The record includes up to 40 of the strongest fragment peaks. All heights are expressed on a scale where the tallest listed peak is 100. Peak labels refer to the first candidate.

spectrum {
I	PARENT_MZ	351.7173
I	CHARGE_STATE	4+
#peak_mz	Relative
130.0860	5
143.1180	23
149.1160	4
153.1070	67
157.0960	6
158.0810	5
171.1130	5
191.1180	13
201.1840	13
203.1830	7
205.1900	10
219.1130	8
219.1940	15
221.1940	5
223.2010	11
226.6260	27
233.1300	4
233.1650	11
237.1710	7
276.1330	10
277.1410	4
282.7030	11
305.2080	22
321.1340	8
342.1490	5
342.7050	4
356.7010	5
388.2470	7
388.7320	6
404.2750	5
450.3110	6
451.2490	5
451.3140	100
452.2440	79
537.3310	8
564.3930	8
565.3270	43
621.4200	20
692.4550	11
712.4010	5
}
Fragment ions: y1+ +K[+304.2054] = 451.3140 | y2+ +I = 564.3930 | y2++ = 282.7030 | y3+ +G = 621.4200 | y4+ +A = 692.4550 | b1+ +[+304.2054]-M[+15.9949] = 452.2440 | b2+ +I = 565.3270 | b3+ +F = 712.4010 | a2+ = 537.3310 | int. GI-CO = 143.1180 | int. GI = 171.1130 | int. FA-CO = 191.1180 | int. FA = 219.1130 | int. FAG = 276.1330 | cleaved tag = 305.2080
Plausible peptides:
1) [+304.2054]-M[+15.9949]IFAGIK[+304.2054] 50%
2) [+304.2054]-M[+15.9949]IFAGLK[+304.2054] 50%
Leucine and isoleucine cannot be told apart here.

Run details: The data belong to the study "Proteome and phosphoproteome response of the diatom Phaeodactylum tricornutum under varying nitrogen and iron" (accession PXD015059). Material from Phaeodactylum tricornutum was analysed. Sample details: material: cells. enzyme=trypsin. The data come from LTQ Orbitrap Velos.